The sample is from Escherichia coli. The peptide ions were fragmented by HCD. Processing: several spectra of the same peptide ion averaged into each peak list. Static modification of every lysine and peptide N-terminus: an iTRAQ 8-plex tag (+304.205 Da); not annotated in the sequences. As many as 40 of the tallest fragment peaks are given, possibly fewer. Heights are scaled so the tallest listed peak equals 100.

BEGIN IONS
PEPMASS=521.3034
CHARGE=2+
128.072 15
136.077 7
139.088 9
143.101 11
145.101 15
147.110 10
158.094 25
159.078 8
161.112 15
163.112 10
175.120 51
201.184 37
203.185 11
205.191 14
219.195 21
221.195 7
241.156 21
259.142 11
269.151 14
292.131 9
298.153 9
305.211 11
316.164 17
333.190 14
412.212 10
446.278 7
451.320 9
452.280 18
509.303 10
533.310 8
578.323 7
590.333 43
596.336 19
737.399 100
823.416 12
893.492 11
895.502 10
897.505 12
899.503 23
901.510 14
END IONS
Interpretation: FGSIGTR [99%]
Chemical formula: C39[13C]7H76N13[15N]O13
Calculated mass: 1040.5921 Da
Cleavages seen: 5 of 6
Source protein: Large ribosomal subunit protein bL9 (rplI, P0A7R1)
Order not fixed by the main ion series: G5-T6
Peak assignments:
- 175.12: y1+
- 333.19: y3+
- 446.28: y4+
- 533.31: y5+
- 590.33: y6+
- 452.28: b1+
- 509.30: b2+
- 596.34: b3+
- 158.09: y1-NH3+
- 259.14: y2-NH3+
- 316.16: y3-NH3+
- 578.32: b3-H2O+
- 305.21: intact tag